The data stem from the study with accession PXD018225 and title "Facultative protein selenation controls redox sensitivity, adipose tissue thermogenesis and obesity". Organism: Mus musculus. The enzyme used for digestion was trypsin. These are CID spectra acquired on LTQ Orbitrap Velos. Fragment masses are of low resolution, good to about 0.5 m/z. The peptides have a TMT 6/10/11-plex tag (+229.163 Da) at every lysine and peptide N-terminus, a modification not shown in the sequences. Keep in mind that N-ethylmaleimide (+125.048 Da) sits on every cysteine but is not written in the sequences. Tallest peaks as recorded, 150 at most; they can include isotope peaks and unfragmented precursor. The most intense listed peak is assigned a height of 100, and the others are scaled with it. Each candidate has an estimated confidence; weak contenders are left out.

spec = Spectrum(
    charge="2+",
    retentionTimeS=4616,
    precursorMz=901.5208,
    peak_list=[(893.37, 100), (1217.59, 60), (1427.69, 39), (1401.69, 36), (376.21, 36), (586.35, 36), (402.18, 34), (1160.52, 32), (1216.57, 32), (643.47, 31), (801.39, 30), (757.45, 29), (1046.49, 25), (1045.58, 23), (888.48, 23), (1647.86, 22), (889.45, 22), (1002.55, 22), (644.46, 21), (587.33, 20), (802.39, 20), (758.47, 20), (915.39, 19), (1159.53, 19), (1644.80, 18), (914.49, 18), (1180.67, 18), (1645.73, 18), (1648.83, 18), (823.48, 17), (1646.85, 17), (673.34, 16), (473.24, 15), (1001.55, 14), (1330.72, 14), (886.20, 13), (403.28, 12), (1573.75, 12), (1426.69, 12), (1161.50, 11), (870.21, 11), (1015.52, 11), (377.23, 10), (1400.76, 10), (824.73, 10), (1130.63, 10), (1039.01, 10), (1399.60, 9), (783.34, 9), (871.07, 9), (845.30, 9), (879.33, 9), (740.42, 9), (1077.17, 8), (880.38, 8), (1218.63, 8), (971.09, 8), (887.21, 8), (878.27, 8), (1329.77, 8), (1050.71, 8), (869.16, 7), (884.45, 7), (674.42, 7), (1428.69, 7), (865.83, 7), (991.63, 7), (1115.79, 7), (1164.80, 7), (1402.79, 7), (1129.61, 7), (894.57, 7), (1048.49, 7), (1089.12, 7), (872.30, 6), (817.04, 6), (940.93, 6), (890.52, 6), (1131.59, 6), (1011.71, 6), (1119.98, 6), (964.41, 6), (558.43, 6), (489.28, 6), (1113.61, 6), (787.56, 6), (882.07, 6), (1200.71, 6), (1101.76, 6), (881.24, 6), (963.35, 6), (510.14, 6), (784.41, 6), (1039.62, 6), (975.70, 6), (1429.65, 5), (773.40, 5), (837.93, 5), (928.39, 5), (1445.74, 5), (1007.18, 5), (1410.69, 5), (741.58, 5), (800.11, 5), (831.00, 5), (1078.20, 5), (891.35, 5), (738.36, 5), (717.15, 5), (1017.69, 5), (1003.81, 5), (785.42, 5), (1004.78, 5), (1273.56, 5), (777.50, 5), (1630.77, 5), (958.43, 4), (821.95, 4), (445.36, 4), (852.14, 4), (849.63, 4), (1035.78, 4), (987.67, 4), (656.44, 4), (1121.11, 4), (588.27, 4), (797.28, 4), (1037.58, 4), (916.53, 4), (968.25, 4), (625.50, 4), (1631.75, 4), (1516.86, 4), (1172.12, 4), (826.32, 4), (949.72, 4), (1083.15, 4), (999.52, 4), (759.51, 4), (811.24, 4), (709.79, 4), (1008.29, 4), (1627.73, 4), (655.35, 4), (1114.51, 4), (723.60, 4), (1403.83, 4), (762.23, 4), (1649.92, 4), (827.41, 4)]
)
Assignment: GDALSQLMNGPIK (very high, 99%)
Modified residues: only the fixed ones
Chemical formula: C73[13C]8H138N18[15N]2O23S
Precursor error: +5.4 ppm
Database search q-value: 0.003
Species: Mus musculus
Assignments: 376.21 y(1), 489.28 y(2), 643.47 y(4), 757.45 y(5), 888.48 y(6), 1001.55 y(7), 1129.61 y(8), 1329.77 y(10), 1400.76 y(11), 402.18 b(2), 473.24 b(3), 673.34 b(5), 801.39 b(6), 914.49 b(7), 1045.58 b(8), 1159.53 b(9), 1426.69 b(12), 740.42 y(5)-17, 655.35 b(5)-18, 783.34 b(6)-18, 773.40 a(6), 586.35 y(3) or b(4), 1216.57 y(9) or b(10), 893.37 precursor-17^2, 377.23 y(1) M+1, 403.28 b(2) M+1, 674.42 b(5) M+1, 741.58 y(5)-17 M+1